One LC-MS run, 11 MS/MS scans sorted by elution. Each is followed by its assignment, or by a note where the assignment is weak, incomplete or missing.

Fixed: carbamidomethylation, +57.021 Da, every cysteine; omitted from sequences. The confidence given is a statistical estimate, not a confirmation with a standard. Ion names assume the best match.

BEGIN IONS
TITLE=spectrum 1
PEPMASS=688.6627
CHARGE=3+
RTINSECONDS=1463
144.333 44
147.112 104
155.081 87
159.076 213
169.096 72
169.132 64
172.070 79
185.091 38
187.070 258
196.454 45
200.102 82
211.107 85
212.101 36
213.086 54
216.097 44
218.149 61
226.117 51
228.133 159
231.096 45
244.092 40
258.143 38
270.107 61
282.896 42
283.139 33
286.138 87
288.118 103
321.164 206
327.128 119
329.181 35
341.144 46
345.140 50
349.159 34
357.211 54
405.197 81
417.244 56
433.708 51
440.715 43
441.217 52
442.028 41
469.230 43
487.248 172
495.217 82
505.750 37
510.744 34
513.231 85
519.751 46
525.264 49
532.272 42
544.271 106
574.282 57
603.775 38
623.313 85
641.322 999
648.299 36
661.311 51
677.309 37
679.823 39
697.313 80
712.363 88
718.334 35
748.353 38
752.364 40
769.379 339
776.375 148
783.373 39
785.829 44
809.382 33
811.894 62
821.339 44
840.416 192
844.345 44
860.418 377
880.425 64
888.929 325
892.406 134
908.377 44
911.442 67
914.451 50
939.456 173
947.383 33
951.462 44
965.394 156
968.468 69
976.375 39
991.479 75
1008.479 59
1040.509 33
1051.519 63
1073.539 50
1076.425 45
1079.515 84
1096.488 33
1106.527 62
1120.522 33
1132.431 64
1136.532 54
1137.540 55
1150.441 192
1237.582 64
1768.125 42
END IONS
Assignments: no assignments
Top candidate: no confident match

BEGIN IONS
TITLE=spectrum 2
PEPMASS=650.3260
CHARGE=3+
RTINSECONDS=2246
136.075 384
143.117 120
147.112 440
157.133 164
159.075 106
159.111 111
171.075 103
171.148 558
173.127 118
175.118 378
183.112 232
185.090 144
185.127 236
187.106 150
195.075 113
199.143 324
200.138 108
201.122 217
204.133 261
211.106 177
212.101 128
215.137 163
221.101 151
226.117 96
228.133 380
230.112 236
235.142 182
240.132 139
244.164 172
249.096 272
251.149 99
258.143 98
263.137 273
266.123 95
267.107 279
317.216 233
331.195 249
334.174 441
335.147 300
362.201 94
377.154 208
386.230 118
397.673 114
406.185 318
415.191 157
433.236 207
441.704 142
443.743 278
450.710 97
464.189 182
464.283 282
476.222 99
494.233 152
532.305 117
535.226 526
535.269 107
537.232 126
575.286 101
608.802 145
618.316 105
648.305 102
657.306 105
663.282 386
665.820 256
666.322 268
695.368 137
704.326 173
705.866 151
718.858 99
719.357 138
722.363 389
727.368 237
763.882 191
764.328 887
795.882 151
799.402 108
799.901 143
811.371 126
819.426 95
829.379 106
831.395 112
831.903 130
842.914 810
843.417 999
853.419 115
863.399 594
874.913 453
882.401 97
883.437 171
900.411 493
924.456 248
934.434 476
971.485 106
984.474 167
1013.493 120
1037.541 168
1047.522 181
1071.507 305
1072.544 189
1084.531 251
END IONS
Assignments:
m/z 764.328: y6
m/z 863.399: y7
m/z 535.226: y4
m/z 900.411: b8
m/z 934.434: y8
m/z 663.282: y5
m/z 175.118: y1
m/z 406.185: b7-H2O++
m/z 335.147: y2
m/z 666.322: y12-NH3++ M+1
m/z 665.820: y12-NH3++
m/z 1084.531: b10
m/z 464.189: y3
m/z 1047.522: y9
m/z 415.191: b7++
m/z 795.882: y14++
m/z 441.704: b8-H2O++
m/z 811.371: b7-H2O
m/z 1013.493: b9
m/z 829.379: b7
m/z 450.710: b8++
m/z 882.401: b8-H2O
m/z 226.117: b2-NH3
Top candidate: KNNENQTALAVTQAECR with an M+2 precursor 0.90
PTMs: only the fixed ones
Elemental formula: C77H131N27O30S
Matched intensity: 29%
Protein: Kinectin 1 (KTN1, A0A671USY5)
Location: 935-951

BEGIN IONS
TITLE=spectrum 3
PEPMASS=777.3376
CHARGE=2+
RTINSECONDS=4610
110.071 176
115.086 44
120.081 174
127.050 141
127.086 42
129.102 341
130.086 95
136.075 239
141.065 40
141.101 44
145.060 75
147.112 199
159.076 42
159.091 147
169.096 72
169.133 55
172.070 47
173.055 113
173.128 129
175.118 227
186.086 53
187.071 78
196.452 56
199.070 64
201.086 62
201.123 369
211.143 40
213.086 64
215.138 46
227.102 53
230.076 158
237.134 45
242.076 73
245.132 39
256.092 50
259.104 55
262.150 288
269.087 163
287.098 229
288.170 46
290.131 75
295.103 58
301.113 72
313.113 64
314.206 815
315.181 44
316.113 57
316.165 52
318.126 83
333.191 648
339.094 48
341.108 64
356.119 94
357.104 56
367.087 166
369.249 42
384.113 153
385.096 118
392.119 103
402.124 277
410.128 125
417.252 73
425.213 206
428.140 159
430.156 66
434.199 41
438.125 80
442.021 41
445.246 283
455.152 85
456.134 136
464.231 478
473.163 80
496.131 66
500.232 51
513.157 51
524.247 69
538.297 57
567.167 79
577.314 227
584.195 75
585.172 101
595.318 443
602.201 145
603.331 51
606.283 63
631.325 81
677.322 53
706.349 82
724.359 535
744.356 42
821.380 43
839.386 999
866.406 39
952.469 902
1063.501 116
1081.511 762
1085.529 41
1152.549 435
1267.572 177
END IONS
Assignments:
m/z 839.386: y7
m/z 952.469: y8
m/z 1081.511: y9
m/z 724.359: y6
m/z 595.318: y5
m/z 1152.549: y10
m/z 262.150: y2
m/z 402.124: b4
m/z 136.075: imm(Y)
m/z 287.098: b3
m/z 175.118: y1
m/z 425.213: y3
m/z 1267.572: y11
m/z 269.087: b3-H2O
m/z 230.076: internal ND
m/z 384.113: b4-H2O
m/z 602.201: b6
m/z 456.134: b5-NH3
m/z 385.096: b4-NH3
m/z 1063.501: y9-H2O
m/z 173.055: b2
m/z 585.172: b6-NH3
m/z 455.152: b5-H2O
m/z 706.349: y6-H2O
m/z 473.163: b5
m/z 187.071: internal DA
m/z 584.195: b6-H2O
m/z 145.060: a2
m/z 301.113: internal NDA
m/z 430.156: internal NDAE
m/z 201.086: internal AE
m/z 316.113: internal DAE
m/z 538.297: y4
m/z 259.104: a3
m/z 172.070: internal GN
m/z 821.380: y7-H2O
m/z 159.076: internal DA-CO
Top candidate: N[Deamidated]GNDAEIDEGLYSR 0.90 or NGN[Deamidated]DAEIDEGLYSR 0.10
PTMs: deamidation on N1
Elemental formula: C63H96N18O28
Matched intensity: 52%
Protein: E1 ubiquitin-activating enzyme (uba1, A0A671UQN0)
Location: 77-90

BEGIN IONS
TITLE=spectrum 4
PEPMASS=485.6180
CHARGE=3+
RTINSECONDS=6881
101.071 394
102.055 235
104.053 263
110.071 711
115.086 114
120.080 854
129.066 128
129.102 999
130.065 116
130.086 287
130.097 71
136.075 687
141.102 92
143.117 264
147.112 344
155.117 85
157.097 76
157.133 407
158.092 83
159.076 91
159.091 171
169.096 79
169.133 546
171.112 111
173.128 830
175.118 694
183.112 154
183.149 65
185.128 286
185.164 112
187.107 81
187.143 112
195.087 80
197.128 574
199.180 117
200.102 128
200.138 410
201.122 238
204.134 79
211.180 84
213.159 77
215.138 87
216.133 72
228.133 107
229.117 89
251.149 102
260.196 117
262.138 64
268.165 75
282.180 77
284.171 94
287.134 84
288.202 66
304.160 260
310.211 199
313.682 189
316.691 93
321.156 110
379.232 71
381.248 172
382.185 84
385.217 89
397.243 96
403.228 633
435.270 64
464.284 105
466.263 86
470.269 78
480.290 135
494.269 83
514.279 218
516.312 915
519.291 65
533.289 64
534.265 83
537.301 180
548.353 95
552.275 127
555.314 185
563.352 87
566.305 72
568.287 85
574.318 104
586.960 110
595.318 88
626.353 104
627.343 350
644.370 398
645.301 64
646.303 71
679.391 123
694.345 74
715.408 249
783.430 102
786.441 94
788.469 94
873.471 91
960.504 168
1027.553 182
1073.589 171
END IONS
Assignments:
m/z 516.312: y4
m/z 175.118: y1
m/z 403.228: y3
m/z 157.133: a2
m/z 644.370: y5
m/z 101.071: imm(Q)
m/z 627.343: y5-NH3
m/z 185.128: b2
m/z 304.160: y2
m/z 715.408: y6
m/z 102.055: imm(E)
m/z 310.211: internal PVL
m/z 313.682: y5-H2O++
m/z 555.314: internal PVLSSA
m/z 537.301: y10++
m/z 381.248: b4
m/z 1073.589: y10
m/z 960.504: y9
m/z 626.353: y5-H2O
m/z 397.243: internal PVLS
m/z 786.441: y7
m/z 873.471: y8
m/z 385.217: y3-H2O
m/z 563.352: b6-H2O
m/z 287.134: y2-NH3
m/z 158.092: y1-NH3
m/z 282.180: b3
m/z 268.165: internal APV
Top candidate: IAPVLSSAAQLVER with an M+1 precursor 0.99
PTMs: none
Elemental formula: C64H112N18O20
Matched intensity: 35%
Protein: Bifunctional coenzyme A synthase (COASY, A0A671YIP6)
Location: 22-35

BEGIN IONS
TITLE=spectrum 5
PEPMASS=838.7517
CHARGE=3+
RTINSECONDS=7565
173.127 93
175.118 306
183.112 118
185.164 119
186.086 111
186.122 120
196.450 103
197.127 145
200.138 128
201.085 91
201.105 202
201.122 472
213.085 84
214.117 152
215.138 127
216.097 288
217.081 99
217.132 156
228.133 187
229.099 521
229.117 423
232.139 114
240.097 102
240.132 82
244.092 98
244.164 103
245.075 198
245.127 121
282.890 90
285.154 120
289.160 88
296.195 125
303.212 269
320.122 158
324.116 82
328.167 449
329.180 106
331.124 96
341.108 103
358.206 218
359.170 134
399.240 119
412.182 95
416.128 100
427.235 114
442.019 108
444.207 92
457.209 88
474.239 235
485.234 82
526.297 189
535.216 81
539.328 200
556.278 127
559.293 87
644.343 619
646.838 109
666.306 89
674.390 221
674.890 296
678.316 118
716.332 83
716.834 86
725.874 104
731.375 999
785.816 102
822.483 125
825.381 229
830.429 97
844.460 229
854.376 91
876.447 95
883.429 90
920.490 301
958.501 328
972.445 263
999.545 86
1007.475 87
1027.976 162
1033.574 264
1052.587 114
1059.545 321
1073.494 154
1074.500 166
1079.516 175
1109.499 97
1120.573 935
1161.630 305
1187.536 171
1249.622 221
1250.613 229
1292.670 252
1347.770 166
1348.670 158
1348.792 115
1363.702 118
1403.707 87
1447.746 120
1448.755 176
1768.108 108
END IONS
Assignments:
m/z 731.375: y7
m/z 644.343: y6
m/z 958.501: y9
m/z 1059.545: y10
m/z 175.118: y1
m/z 474.239: y4
m/z 844.460: y8
m/z 320.122: b3-H2O
m/z 285.154: internal GLN
m/z 329.180: internal TNL
m/z 1109.499: b10
m/z 331.124: internal DTN
m/z 444.207: internal TNLD
m/z 666.306: b6
m/z 289.160: y2
m/z 457.209: y4-NH3
m/z 1403.707: y14
m/z 535.216: b5-H2O
Top candidate: SSYTNLDTNLSGSLTNLSGLNANR with an M+2 precursor 0.90
PTMs: none
Elemental formula: C103H170N32O41
Matched intensity: 23%
Protein: Envoplakin-like (LOC115575925, A0A671U1Y1)
Location: 1807-1830

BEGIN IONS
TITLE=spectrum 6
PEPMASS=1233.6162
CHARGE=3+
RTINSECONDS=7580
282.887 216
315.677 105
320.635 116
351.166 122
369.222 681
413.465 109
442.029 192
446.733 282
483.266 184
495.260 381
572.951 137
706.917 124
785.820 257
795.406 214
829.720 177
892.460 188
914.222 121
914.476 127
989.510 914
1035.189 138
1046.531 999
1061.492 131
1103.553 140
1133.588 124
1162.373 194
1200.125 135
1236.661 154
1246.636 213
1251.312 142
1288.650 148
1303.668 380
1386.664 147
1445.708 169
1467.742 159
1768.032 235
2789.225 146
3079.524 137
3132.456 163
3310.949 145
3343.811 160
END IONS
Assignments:
m/z 1046.531: y10
m/z 989.510: y9
m/z 369.222: y3
m/z 495.260: y9++
m/z 1303.668: y13
m/z 446.733: y8++
m/z 795.406: y7
m/z 1246.636: y12
m/z 892.460: y8
m/z 483.266: y4
Top candidate: ILSLFNSGSGGSVGAGGPATSQQSAYGSLGPPPSQNPPR with an M+1 precursor 0.55

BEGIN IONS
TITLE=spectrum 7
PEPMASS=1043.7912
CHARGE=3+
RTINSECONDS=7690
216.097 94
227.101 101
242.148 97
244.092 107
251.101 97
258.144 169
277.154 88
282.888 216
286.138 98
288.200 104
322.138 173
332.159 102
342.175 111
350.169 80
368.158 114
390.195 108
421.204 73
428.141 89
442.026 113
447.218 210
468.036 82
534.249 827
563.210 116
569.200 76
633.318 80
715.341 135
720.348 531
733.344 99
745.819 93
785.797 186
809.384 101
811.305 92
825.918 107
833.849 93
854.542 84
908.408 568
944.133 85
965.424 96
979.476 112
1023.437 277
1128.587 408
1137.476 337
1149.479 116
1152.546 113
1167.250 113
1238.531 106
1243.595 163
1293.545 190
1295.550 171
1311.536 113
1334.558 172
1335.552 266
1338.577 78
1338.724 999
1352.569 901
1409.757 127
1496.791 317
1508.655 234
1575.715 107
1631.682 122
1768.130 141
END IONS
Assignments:
m/z 1352.569: y14
m/z 534.249: y5
m/z 720.348: y7
m/z 1137.476: y11
m/z 1023.437: y10
m/z 1335.552: y14-NH3
m/z 1508.655: y16
m/z 447.218: y4
m/z 1293.545: b14-H2O
m/z 322.138: internal SYA
m/z 1334.558: y14-H2O
m/z 1295.550: y13
m/z 258.144: y2-H2O
m/z 1149.479: b12-H2O
m/z 368.158: internal FYG
m/z 1311.536: b14
m/z 390.195: y3
m/z 244.092: internal NE
m/z 1238.531: y12
m/z 332.159: b3-H2O
m/z 286.138: internal DGL
m/z 251.101: internal SY
m/z 965.424: b10
m/z 216.097: internal TN
m/z 745.819: y16-H2O++
m/z 350.169: b3
m/z 633.318: y6
m/z 421.204: b4
Top candidate: VSYASDGLDGMAGSFYGVGGTNN[Deamidated]GMSVSGNEK 0.99
PTMs: deamidation on N23
Elemental formula: C130H197N35O51S2
Matched intensity: 52%
Protein: Keratin 97 (LOC115578798, A0A671TRP5)
Location: 38-69

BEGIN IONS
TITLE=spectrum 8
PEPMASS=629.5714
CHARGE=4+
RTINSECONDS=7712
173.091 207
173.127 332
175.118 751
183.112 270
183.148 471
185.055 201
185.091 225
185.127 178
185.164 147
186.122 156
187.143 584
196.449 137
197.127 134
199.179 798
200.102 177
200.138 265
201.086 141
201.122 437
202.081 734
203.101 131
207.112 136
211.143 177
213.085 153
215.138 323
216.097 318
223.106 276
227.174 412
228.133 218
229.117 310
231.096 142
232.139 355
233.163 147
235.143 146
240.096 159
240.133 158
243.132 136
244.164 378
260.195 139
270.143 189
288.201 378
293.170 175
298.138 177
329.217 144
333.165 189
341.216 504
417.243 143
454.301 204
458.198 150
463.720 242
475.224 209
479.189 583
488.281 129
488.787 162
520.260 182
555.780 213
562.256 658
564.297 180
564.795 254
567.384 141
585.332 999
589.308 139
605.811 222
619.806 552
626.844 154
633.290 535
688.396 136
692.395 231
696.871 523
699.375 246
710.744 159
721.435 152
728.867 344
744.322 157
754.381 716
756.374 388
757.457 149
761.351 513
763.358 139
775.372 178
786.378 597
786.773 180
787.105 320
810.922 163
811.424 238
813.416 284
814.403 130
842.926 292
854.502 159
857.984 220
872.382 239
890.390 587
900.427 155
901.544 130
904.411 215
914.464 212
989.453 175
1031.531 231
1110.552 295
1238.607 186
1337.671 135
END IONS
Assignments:
m/z 199.179: a2
m/z 175.118: y1
m/z 562.256: y5
m/z 890.390: y8
m/z 633.290: y6
m/z 761.351: y7
m/z 341.216: b3
m/z 227.174: b2
m/z 232.139: y2
m/z 216.097: internal ASG
m/z 872.382: y8-H2O
m/z 475.224: y4
m/z 454.301: b4
m/z 989.453: y9
m/z 744.322: y7-NH3
m/z 458.198: y4-NH3
m/z 567.384: b5
Top candidate: LLNLLSQAQTASGPMVEQASQDGR with an M+1 precursor 0.90
PTMs: none
Elemental formula: C104H176N32O38S
Matched intensity: 24%

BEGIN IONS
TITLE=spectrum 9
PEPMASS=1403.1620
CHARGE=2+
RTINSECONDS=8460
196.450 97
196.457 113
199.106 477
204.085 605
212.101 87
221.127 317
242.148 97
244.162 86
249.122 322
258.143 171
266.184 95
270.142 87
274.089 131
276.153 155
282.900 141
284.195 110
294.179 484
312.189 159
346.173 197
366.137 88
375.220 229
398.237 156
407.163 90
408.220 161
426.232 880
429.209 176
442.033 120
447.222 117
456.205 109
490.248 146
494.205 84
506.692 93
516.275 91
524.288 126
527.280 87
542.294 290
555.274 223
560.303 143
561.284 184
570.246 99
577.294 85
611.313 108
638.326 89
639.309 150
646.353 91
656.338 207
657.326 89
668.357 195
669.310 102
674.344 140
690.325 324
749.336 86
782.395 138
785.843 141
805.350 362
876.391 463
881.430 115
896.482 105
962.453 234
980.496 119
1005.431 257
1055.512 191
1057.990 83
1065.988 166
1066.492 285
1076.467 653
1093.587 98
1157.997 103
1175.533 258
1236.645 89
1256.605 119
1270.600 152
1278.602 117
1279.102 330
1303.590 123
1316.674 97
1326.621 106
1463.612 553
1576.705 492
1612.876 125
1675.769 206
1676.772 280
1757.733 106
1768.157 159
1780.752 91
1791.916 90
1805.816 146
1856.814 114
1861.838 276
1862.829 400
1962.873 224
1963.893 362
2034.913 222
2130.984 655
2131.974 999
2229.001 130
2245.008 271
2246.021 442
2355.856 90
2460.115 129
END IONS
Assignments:
m/z 2131.974: y20 M+1
m/z 426.232: internal PTIN
m/z 2130.984: y20
m/z 1076.467: y10
m/z 1463.612: y13
m/z 1576.705: y14
m/z 294.179: internal PTI-H2O
m/z 876.391: y8
m/z 2246.021: y21 M+1
m/z 1862.829: y17 M+1
m/z 805.350: y7
m/z 1279.102: y24++ M+1
m/z 690.325: y6
m/z 249.122: b2
m/z 221.127: a2
m/z 542.294: b5-H2O
m/z 1066.492: y20++ M+1
m/z 1676.772: y15 M+1
m/z 1861.838: y17
m/z 2245.008: y21
m/z 1175.533: y11
m/z 1005.431: y9
m/z 375.220: y3
m/z 1962.873: y18
m/z 555.274: internal PATGEV
m/z 656.338: b6-H2O
m/z 1675.769: y15
m/z 346.173: b3
m/z 561.284: y5
m/z 429.209: b4-H2O
m/z 258.143: y2-H2O
m/z 1065.988: y20++
m/z 312.189: internal PTI
m/z 276.153: y2
m/z 490.248: y4
m/z 560.303: b5
m/z 674.344: b6
m/z 1303.590: y12
m/z 447.222: b4
m/z 1278.602: y24++
m/z 456.205: internal PATGE
m/z 646.353: a6
m/z 657.326: b6-NH3
m/z 270.142: internal PAT
Top candidate: TFPTINPATGEVICQVAEADEADVEK with an M+1 precursor 0.80

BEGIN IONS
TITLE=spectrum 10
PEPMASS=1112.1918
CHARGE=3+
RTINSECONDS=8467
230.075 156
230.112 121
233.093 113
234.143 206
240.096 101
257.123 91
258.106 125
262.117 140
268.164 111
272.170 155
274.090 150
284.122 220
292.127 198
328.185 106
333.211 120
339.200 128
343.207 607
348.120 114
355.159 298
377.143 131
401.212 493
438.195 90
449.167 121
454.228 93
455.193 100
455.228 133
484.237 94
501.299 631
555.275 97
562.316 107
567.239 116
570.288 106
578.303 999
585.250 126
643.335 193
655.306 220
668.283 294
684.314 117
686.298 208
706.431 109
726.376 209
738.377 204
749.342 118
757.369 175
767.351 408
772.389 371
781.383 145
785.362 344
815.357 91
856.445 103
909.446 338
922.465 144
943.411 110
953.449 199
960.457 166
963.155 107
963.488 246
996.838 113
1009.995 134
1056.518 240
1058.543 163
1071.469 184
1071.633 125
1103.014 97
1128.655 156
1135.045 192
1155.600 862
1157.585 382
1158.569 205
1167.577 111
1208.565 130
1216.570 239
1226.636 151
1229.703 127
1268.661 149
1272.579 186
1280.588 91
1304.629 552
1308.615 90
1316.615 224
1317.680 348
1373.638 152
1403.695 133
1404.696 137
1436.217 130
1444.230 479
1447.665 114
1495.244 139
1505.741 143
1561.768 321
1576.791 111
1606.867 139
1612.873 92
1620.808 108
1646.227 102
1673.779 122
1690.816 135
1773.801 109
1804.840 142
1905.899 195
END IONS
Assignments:
m/z 343.207: y3
m/z 1304.629: y11
m/z 772.389: y7
m/z 909.446: y8
m/z 1561.768: y14
m/z 1056.518: y9
m/z 1216.570: y21++
m/z 284.122: internal DAP
m/z 953.449: y17++
m/z 1905.899: y17
m/z 1135.045: y20++
m/z 272.170: y2
m/z 1373.638: y24++
m/z 781.383: y14++
m/z 1804.840: y16
m/z 1404.696: y12 M+1
m/z 1690.816: y15
m/z 1009.995: y18++
m/z 455.228: y8++
m/z 1403.695: y12
m/z 377.143: internal DNF
m/z 1673.779: y15-NH3
m/z 1773.801: b15
m/z 570.288: y10-H2O++
m/z 328.185: b3
m/z 1280.588: y22++
Top candidate: LVDNFN[Deamidated]AQYSYITNEGTVFTFHSNLDAPR 0.65 or LVDNFNAQ[Deamidated]YSYITNEGTVFTFHSNLDAPR 0.25
Protein: Prolyl endopeptidase (LOC115579481, A0A671VTG7)
Location: 332-360

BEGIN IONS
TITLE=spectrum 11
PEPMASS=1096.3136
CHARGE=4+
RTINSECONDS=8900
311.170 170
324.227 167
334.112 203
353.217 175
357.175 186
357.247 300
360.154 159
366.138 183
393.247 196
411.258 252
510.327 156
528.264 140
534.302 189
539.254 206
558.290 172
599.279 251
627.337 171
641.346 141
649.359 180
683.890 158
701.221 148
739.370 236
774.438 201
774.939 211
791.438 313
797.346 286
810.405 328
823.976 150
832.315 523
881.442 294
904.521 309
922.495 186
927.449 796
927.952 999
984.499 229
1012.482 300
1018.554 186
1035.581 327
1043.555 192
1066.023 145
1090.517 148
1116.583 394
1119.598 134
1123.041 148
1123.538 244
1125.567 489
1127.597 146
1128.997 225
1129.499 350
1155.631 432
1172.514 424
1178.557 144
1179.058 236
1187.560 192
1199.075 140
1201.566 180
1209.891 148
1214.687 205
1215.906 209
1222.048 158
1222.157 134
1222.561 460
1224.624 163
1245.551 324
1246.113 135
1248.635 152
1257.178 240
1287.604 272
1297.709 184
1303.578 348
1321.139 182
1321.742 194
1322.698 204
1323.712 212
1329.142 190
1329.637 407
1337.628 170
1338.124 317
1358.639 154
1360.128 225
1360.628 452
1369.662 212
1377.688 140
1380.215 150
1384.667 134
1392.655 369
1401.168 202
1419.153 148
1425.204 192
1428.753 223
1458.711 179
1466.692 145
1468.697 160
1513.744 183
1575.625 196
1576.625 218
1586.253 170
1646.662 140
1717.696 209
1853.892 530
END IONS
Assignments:
m/z 927.952: y16++ M+1
m/z 927.449: y16++
m/z 1853.892: y16
m/z 1035.581: b9
m/z 1338.124: y23++ M+1
m/z 357.247: y3
m/z 599.279: b5
m/z 1123.538: y19++ M+1
m/z 1179.058: y20-NH3++ M+1
m/z 1018.554: b9-NH3
m/z 357.175: b3
m/z 922.495: b8
m/z 1513.744: y13
m/z 1337.628: y23++
m/z 1468.697: y25++
m/z 1248.635: y11
m/z 1419.153: y24++
m/z 1123.041: y19++
m/z 1178.557: y20-NH3++
m/z 1119.598: y10
Top candidate: NELNQPLLLPSLLVYTEAQDYIPNEHQEYAEALTNPIK with an M+1 precursor 0.90
PTMs: none
Elemental formula: C198H306N48O64
Matched intensity: 24%
Protein: 1-phosphatidylinositol 4,5-bisphosphate phosphodiesterase (PLCB3, A0A671Z1H4)
Location: 814-851

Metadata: Organism(s): Sparus aurata. Skin mucus diluted, solubilised with DTT/EDTA buffer, cleaned up with a 2D clean-up kit, SP3 preparation, trypsin/LysC digestion; nanoLC C18 (50 cm) on Q Exactive, positive DDA top-10 HCD. Sample details: material: skin mucus; treatment: hypoxia. Proteins were proteolysed with trypsin. Mass spectrometer: Q Exactive.